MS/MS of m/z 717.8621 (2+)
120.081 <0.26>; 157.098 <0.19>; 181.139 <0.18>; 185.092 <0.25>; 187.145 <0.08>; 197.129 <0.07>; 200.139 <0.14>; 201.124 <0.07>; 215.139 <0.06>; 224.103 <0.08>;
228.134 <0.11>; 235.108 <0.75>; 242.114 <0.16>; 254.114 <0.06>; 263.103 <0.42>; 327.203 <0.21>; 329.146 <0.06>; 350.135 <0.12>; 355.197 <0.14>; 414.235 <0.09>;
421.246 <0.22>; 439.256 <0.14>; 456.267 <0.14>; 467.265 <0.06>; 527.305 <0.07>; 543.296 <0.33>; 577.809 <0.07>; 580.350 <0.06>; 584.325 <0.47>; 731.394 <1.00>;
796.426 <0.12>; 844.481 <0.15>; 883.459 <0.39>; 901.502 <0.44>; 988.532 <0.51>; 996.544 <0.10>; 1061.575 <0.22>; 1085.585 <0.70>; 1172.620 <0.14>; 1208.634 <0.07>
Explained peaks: 181.139 -> y1; 456.267 -> y3; 527.305 -> y4; 584.325 -> y5; 731.394 -> y6; 844.481 -> y7; 901.502 -> y8; 988.532 -> y9; 1085.585 -> y10; 543.296 -> y10++; 1172.620 -> y11; 263.103 -> b2; 350.135 -> b3; 577.809 -> y11-H2O++; 235.108 -> a2; 157.098 -> int. SP-CO; 185.092 -> int. SP; 224.103 -> int. PSG-H2O; 242.114 -> int. PSG; 329.146 -> int. SPSG; 355.197 -> int. PSGI; 120.081 -> imm F
First choice: DFSPSGIFGAFQR(+6.02)
Probability correct: 0.99
Alternative assignments: none
Calculated mass: 1433.7035 Da; Error: +4.3 ppm; Intensity explained: 75%; Bond coverage: 10 of 12; Protein: ATP synthase F(0) complex subunit f, mitochondrial (ATP5MF, P56134); Location: 34-46; Observed mass: 1433.710 Da; Residues the ladder does not order: D1-F2, F11-Q12

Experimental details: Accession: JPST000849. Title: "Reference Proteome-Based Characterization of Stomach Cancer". Organism(s): Homo sapiens. Digestion protease: trypsin. Fragmentation was carried out by HCD, with Q Exactive as the instrument.